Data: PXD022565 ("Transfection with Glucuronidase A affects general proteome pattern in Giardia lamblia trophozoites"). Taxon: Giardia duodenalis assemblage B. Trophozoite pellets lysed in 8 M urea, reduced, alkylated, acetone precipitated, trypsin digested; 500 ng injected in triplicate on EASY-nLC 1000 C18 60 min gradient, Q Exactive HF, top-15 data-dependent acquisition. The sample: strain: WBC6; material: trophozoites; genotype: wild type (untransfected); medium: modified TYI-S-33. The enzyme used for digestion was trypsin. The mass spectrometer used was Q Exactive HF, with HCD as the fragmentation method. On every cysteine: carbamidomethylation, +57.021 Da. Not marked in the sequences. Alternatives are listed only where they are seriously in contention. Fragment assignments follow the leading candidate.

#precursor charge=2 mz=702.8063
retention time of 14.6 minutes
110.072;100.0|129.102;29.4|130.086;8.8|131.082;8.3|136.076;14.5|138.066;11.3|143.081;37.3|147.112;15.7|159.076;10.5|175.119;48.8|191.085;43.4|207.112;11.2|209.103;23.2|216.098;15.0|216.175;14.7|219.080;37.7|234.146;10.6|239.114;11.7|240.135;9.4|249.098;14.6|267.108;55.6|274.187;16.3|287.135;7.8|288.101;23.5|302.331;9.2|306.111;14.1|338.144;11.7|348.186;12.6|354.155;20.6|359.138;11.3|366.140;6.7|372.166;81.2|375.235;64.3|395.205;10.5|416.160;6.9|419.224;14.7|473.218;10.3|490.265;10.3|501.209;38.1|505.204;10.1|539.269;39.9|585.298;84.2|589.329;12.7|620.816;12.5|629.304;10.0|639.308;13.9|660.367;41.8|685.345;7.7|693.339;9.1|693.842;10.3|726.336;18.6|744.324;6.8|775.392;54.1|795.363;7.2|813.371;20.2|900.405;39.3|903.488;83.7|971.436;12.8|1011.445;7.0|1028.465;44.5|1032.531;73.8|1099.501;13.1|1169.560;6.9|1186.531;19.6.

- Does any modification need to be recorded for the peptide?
  No reportable modification.

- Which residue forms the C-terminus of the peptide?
  Lysine [K].

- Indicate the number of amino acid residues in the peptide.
  15 amino acid residues.

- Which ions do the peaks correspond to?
  129.10 = y(1)-H2O | 130.09 = y(1)-NH3 | 136.08 = immonium Y | 147.11 = y(1) | 191.09 = a(2) | 216.10 = internal SAG | 219.08 = b(2) | 234.15 = y(2) | 287.14 = internal SAGA | 288.10 = b(3)-H2O | 306.11 = b(3) | 348.19 = y(3) | 359.14 = b(4)-H2O | 416.16 = b(5)-H2O | 419.22 = y(4) | 505.20 = b(6) | 639.31 = y(6) | 726.34 = y(7) | 795.36 = y(8)-H2O | 813.37 = y(8) | 900.41 = y(9) | 971.44 = y(10) | 1011.45 = y(11)-NH3 | 1028.47 = y(11) | 1099.50 = y(12) | 1186.53 = y(13)

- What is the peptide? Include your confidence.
  SMSAGASSSGYANSK
Assignment confidence: 99%
Likely co-fragmented peptide: YAHEKDAVDTVR (2+, m/z 702.35): 175.12 = y(1) | 274.19 = y(2) | 372.17 = b(3) | 375.24 = y(3) | 501.21 = b(4) | 589.33 = y(5) | 629.30 = b(5) | 660.37 = y(6) | 744.32 = b(6) | 775.39 = y(7) | 903.49 = y(8) | 1032.53 = y(9)